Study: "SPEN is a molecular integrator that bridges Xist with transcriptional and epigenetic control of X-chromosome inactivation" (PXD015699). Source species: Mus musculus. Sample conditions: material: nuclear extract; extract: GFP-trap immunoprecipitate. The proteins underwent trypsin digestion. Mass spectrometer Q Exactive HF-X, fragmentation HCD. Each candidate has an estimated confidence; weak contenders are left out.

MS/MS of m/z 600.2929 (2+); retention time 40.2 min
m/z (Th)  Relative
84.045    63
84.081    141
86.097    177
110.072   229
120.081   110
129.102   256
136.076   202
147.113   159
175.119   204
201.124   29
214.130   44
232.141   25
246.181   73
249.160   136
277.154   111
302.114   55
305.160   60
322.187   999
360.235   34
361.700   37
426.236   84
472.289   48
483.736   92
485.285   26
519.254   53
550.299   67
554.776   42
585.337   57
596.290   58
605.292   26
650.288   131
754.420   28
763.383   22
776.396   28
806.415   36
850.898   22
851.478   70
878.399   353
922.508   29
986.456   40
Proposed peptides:
  GRGTYDLDFR | 0.99
Modified residues: none | Molecular formula: C52H78N16O17 | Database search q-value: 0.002 | Source protein: RNA binding motif protein 6 (Rbm6, S4R1W5) | Organism: Mus musculus | Precursor neutral mass: 1198.571 Da
Peak annotations: Imm-L/I at 86.097 | Imm-F at 120.081 | Imm-Y at 136.076 | y(1) at 175.119 | b(2) at 214.130 | y(2)-NH3 at 305.160 | y(2) at 322.187 | y(4) at 550.299 | b(6) at 650.288 | b(8) at 878.399 | y(8) at 986.456